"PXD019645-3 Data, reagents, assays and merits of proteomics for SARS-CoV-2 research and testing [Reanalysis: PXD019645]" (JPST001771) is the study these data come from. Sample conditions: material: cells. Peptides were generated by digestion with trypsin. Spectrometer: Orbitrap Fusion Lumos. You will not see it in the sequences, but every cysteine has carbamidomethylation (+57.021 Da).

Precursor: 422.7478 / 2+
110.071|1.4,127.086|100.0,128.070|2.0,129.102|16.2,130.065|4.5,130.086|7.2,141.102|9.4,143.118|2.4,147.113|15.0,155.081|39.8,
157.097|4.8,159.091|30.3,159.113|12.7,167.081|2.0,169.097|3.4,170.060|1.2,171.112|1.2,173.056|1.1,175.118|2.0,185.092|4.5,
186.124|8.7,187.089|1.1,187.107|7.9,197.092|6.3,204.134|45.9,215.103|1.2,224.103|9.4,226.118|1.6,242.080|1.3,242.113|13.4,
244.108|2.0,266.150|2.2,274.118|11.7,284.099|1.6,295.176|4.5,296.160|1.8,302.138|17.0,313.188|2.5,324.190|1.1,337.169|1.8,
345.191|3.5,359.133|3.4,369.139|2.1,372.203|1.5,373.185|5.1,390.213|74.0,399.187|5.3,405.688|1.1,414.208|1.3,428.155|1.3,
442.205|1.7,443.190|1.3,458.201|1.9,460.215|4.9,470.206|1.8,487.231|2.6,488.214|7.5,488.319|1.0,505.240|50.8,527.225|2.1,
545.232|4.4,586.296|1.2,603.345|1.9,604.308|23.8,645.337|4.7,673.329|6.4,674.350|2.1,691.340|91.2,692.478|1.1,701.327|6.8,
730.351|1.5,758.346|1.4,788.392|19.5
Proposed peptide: unknown
Neutral mass: 843.481 Da